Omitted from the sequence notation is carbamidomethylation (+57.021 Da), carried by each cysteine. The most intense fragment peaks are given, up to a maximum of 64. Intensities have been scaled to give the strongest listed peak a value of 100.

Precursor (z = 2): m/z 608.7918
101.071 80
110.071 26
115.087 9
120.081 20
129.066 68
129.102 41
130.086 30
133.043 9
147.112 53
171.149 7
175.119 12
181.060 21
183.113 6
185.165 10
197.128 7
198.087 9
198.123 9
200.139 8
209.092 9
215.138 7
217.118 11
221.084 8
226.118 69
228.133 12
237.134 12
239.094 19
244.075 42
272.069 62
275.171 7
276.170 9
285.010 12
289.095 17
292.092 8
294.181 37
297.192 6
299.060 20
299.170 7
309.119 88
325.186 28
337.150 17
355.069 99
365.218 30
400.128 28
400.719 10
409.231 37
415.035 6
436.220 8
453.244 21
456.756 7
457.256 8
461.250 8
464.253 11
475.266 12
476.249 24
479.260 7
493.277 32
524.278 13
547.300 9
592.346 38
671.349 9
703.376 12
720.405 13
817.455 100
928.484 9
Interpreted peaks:
* 147.112 = y1 +K
* 294.181 = y2 +F
* 365.218 = y3 +A
* 493.277 = y4 +Q
* 592.346 = y5 +V
* 720.405 = y6 +Q
* 817.455 = y7 +P
* 409.231 = y7 2+
* 272.069 = b2 +[Gln->pyro-Glu]-QC
* 400.128 = b3 +Q
* 129.102 = y1-H2O
* 130.086 = y1-NH3
* 276.170 = y2-H2O
* 475.266 = y4-H2O
* 476.249 = y4-NH3
* 703.376 = y6-NH3
* 400.719 = y7-NH3 2+
* 928.484 = y8-NH3
* 244.075 = a2
* 299.170 = internal VQA
* 325.186 = internal PQV
* 453.244 = internal QPQV
* 524.278 = internal PQVQA
* 671.349 = internal PQVQAF
* 101.071 = immonium Q
* 120.081 = immonium F
* 133.043 = immonium C(cam)
Suggested sequence: [Gln->pyro-Glu]-QCQPQVQAFK (confidence 99%)
Elemental formula: C53H81N15O16S
Monoisotopic mass: 1215.5706 Da
Explained intensity: 54%
Cleavages seen: 8 of 9
Protein's organism: Homo sapiens

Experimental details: Taxon: Homo sapiens. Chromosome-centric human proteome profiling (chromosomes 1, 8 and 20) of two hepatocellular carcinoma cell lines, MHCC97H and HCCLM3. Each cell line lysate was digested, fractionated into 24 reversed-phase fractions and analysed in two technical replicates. Conditions of this sample: run type: fraction series; strain: MHCC97H; material: cells; health: hepatocellular carcinoma; method: Q Exactive, data-dependent LC-MS/MS. Fragmentation technique: HCD.